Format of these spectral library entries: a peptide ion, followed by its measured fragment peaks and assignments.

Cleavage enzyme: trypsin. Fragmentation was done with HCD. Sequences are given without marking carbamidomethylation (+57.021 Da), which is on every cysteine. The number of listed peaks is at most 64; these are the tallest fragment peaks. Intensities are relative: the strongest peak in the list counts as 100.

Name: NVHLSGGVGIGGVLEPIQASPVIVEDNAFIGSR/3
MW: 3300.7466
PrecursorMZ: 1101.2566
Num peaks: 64
169.133 8 internal PV-CO
175.118 5 y(1)
183.149 14 internal PI-CO
197.128 13 internal PV
200.103 5 internal QA
211.143 8 internal PI
243.134 5 internal LE
284.161 5 internal SPV
287.134 6 internal QAS
310.212 10 internal PVI
319.172 17 y(3)
339.202 30 internal PIQ
351.176 12 b(3)
410.240 12 internal PIQA
432.255 9 y(4)
464.260 11 b(4)
497.269 11 internal PIQAS
524.778 7 b(12)^2
551.295 7 b(5)
560.320 5
574.316 8 b(13)^2
579.324 13 y(5)
608.311 6 b(6)
650.358 5 y(6)
665.330 9 b(7)
708.875 8 y(13)^2
736.410 5 a(8)
764.404 44 b(8)
821.422 18 b(9)
879.429 19 y(8)
899.992 5 b(19)^2
900.493 6 b(19)^2 13C
906.514 5 a(10)
934.508 23 b(10)
957.010 5 y(18)^2
964.494 5
991.519 6 b(11)
1008.472 31 y(9)
1048.553 18 b(12)
1078.525 7
1107.542 44 y(10)
1119.629 5 a(13)
1147.622 31 b(13)
1220.624 31 y(11)
1225.595 11
1260.705 19 b(14)
1319.691 9 y(12)
1356.637 10
1372.734 5 b(15)-NH3
1389.749 58 b(15)
1416.748 100 y(13)
1485.686 6
1503.776 39 y(14)
1574.817 24 y(15)
1599.894 8 b(17)
1600.876 9
1616.720 9
1685.865 6 y(16)-NH3
1702.882 9 y(16)
1704.858 6
1745.761 9
1799.982 6
1886.023 7 b(20)
1913.020 18 y(18)
Match confidence: confident, 99%

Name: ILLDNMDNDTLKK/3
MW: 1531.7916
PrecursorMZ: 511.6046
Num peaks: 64
147.113 23 y(1)
159.112 7
169.133 8
170.092 3
175.118 3
183.112 11
191.118 4
197.128 7
199.180 100 a(2)
201.123 20 internal LD-CO
218.095 4
221.128 8
227.175 36 b(2)
229.118 17 internal LD
230.077 16 internal DN
242.185 4 internal LK
257.196 3 y(2)-H2O
260.140 8
275.207 15 y(2)
343.160 13 internal LDN
361.118 3 internal DNM
367.696 3
386.709 3
387.206 4
388.292 4 y(3)
398.167 4
398.211 3
426.201 4
428.140 3
446.150 3 internal DNDT
476.143 5 internal DNMD
489.338 15 y(4)
493.742 3
502.735 7
539.762 19 y(9)^2
555.323 3
588.764 4 y(10)-NH3^2
589.261 8
597.278 18 y(10)^2
603.306 3
604.366 8 y(5)
626.366 3
653.819 17 y(11)^2
682.346 3
701.382 5 y(6)-NH3
710.365 11 y(12)^2
718.408 23 y(6)
734.386 22
735.380 5
772.411 9
808.432 3
815.427 3 y(7)-H2O
817.420 3
833.436 48 y(7)
836.391 3
902.355 3
964.473 23 y(8)
1061.495 4 y(9)-NH3
1062.483 4
1078.521 17 y(9)
1160.514 3
1176.526 12 y(10)-NH3
1193.542 34 y(10)
1217.042 3
Match confidence: confident, 99%

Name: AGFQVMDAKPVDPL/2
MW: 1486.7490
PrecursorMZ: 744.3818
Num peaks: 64
147.112 7
165.102 13
169.133 6
173.128 12
177.102 7
183.113 16
199.070 6
200.139 35
201.123 12
205.097 10
216.098 72
228.134 18
229.154 100 y(2)
231.114 11
265.118 12
276.134 74 b(3)
284.161 17
291.165 27
293.112 20
293.161 33
312.154 50 internal PVD
318.111 11 internal MDA
333.156 14 internal GFQ
344.181 38 y(3)
359.174 6 internal QVM
402.197 6
404.192 39 b(4)
417.185 6
420.209 13
426.134 7
440.250 15 internal KPVD
446.208 12 internal MDAK
458.239 23
475.267 13 a(5)
503.260 18 b(5)
511.289 16
540.302 56 y(5)
567.278 25
626.314 25
642.330 14
668.399 21 y(6)
674.793 10
730.340 46
739.439 26 y(7)
749.328 7 b(7)
757.354 42
843.425 40
854.455 16 y(8)
856.425 24
908.462 25
942.486 13
943.501 12
967.462 12
985.496 48 y(9)
1043.541 22
1084.582 26
1085.571 13
1096.543 16
1103.585 11
1158.557 21
1196.598 6
1259.602 7 b(12)
1260.608 11
1271.652 15
Match confidence: confident, 99%

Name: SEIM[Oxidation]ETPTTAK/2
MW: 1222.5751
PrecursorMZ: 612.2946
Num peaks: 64
143.333 2
147.113 26 y(1)
150.204 2
152.639 2
154.049 4
162.426 3
166.052 4
171.076 13
177.333 3
180.102 30
189.087 50 a(2)
193.350 3
195.088 5
197.128 6
209.611 3
215.139 3
217.082 100 b(2)
218.149 7 y(2)
240.097 4
261.127 8 internal IM[Oxidation]
264.135 4
277.086 8 internal M[Oxidation]E
278.153 6
282.146 4
312.154 3 b(3)-H2O
319.197 16 y(3)
330.164 28 b(3)
336.613 3
353.186 4
355.068 6
357.065 6
371.192 7 internal PTTA
372.158 3 internal EIM[Oxidation]-H2O
378.133 7 internal M[Oxidation]ET
381.160 5
390.171 4 internal EIM[Oxidation]
392.806 3
415.718 7 y(8)-CH4SO^2
420.244 4 y(4)
427.223 5
438.709 3 y(8)-H2O^2
439.209 3 y(8)-H2O^2 13C
447.713 5 y(8)^2
448.217 14
472.258 20 y(9)-CH4SO^2
499.287 7 y(5)-H2O
504.259 21 y(9)^2
517.297 86 y(5)
524.728 14
532.287 4
533.733 19
546.560 4
561.196 4
580.293 7 precursor-CH4SO^2
618.344 42 y(6)
690.249 5
729.378 16 y(7)-H2O
730.391 6
747.388 70 y(7)
830.423 53 y(8)-CH4SO
894.423 68 y(8)
943.507 19 y(9)-CH4SO
944.522 6
1007.502 13 y(9)
Match confidence: confident, 99%